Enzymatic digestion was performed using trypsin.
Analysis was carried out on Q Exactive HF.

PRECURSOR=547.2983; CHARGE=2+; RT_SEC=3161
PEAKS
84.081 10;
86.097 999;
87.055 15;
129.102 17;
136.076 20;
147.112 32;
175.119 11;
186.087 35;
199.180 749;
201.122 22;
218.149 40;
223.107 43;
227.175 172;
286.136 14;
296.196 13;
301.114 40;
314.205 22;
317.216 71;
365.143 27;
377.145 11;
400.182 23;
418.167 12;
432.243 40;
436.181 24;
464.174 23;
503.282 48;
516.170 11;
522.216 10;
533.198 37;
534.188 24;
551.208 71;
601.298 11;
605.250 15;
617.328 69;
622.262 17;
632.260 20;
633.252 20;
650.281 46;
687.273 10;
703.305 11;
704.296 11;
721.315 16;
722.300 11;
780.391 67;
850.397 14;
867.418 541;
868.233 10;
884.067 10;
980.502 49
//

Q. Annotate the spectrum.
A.
* 84.081 = Imm-K-NH3
* 86.097 = Imm-L/I
* 87.055 = Imm-N
* 129.102 = y1-H2O
* 136.076 = Imm-Y
* 147.112 = y1
* 186.087 = int(NA)
* 199.180 = a2
* 201.122 = y2-NH3
* 218.149 = y2
* 227.175 = b2
* 296.196 = b3-H2O
* 301.114 = int(NAD)
* 314.205 = b3
* 317.216 = y3
* 365.143 = int(SYN)
* 400.182 = int(NADV)
* 432.243 = y4
* 436.181 = int(SYNA)
* 464.174 = int(YNAD)
* 503.282 = y5
* 617.328 = y6
* 780.391 = y7
* 850.397 = y8-NH3
* 867.418 = y8
* 980.502 = y9

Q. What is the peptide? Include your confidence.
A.
- IISYNADVAK | 0.99

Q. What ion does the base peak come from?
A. m/z 86.097 corresponds to Imm-L/I, i.e. the immonium ion of leucine or isoleucine.